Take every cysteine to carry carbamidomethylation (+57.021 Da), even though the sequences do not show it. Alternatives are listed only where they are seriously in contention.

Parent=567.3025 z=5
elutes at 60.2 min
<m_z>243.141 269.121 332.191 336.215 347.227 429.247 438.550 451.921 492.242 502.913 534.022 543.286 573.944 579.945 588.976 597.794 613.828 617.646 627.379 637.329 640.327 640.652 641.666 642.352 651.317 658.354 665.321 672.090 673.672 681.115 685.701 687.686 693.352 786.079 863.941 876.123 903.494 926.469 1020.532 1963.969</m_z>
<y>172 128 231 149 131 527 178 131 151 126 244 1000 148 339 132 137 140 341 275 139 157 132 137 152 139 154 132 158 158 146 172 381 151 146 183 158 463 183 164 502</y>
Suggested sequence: IPNGPIADKWTNYKDHINLVNPANK [0.90]
Molecular formula: C128H198N36O37; Monoisotopic mass: 2831.4719 Da; Intensity explained: 36%; Cleavages seen: 8 of 24; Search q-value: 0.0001; Observed mass: 2831.476 Da; Residues the ladder does not order: I1-D8, K9-H16, A23-K25
Explained peaks: y5 at 543.286; y4 at 429.247; b17 at 1963.969; b16+++ at 617.646; y3 at 332.191; y17+++ at 685.701; y6 at 642.352; b18+++ at 693.352; int. PNG at 269.121

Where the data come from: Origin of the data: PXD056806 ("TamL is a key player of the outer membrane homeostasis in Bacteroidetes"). Sample organism: Flavobacterium johnsoniae. enzyme=trypsin. The instrument was timsTOF Pro.